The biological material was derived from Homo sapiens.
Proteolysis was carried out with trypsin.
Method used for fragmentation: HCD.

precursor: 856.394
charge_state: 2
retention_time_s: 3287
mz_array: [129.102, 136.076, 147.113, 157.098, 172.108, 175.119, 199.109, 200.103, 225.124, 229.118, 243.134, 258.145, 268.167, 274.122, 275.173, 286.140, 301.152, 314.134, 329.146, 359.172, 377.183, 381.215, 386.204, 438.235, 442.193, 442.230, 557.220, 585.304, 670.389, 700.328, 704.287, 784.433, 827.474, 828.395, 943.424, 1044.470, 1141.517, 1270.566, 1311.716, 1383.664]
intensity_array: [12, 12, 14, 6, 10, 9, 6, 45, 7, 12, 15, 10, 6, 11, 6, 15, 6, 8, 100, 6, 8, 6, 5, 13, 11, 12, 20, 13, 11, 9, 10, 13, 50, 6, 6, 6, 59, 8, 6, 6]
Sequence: [Carbamyl]-GVELEPTDQDFYQK
Match confidence: near certain, 99%
Formula: C75H110N18O28
Calculated monoisotopic mass: 1710.7737 Da
Explained intensity: 74%
Species: Homo sapiens
Precursor neutral mass: 1710.773 Da
Residues the ladder does not order: G1-V2
Peak identities:
- 129.10: y1-H2O
- 136.08: imm Y
- 147.11: y1
- 172.11: a2
- 199.11: internal-PT
- 200.10: b2
- 225.12: internal-EL-H2O
- 229.12: internal-VE
- 243.13: internal-EL
- 258.15: y2-NH3
- 275.17: y2
- 301.15: a3
- 314.13: internal-PTD
- 329.15: b3
- 438.24: y3
- 442.19: internal-PTDQ
- 442.23: b4
- 557.22: internal-PTDQD
- 585.30: y4
- 700.33: y5
- 704.29: internal-PTDQDF
- 828.40: y6
- 943.42: y7
- 1044.47: y8
- 1141.52: y9
- 1270.57: y10
- 1383.66: y11